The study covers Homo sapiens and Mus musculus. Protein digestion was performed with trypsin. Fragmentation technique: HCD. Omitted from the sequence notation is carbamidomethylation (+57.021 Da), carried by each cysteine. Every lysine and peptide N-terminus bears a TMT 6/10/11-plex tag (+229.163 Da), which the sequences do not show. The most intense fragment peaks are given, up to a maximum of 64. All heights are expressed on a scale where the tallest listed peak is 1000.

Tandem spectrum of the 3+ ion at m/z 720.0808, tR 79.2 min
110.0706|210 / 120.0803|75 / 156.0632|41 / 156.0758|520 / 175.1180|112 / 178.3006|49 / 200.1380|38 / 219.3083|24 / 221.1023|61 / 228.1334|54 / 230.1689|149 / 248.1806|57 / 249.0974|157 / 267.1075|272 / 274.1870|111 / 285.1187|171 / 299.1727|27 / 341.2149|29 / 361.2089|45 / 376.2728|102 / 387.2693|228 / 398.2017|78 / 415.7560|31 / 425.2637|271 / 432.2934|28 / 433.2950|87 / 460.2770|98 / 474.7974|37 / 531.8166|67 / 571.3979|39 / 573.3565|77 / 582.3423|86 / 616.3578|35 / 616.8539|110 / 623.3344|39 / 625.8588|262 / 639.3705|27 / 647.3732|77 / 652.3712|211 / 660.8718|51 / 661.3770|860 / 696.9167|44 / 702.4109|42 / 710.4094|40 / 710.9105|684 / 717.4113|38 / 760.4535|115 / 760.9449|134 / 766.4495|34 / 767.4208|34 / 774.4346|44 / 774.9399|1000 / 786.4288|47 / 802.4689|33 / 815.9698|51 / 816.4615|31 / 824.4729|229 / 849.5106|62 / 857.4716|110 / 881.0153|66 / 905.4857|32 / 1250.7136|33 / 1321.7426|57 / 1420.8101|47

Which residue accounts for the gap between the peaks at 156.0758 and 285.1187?
The gap is 129.0429, which matches glutamate (E), residue mass 129.0426.

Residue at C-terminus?
Histidine (H).

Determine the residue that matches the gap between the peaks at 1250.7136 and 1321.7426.
Measured gap 71.0290 versus residue mass 71.0371: a match to alanine (A).

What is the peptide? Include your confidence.
KFDVNTSAVQVLIEH
Match probability: 0.99

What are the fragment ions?
immonium H 110.0706, immonium F 120.0803, y1 156.0758, internal VQ-CO 200.1380, internal VQ 228.1334, cleaved tag 230.1689, y2-H2O 267.1075, y2 285.1187, internal AVQ 299.1727, internal QVL 341.2149, y3 398.2017, b3²⁺ 425.2637, b4²⁺ 474.7974, b5²⁺ 531.8166, b6²⁺ 582.3423, b7-H2O²⁺ 616.8539, b7²⁺ 625.8588, b8-H2O²⁺ 652.3712, b8²⁺ 661.3770, b9²⁺ 710.9105, b10²⁺ 774.9399, b11²⁺ 824.4729, b12²⁺ 881.0153, b7 1250.7136, b8 1321.7426, b9 1420.8101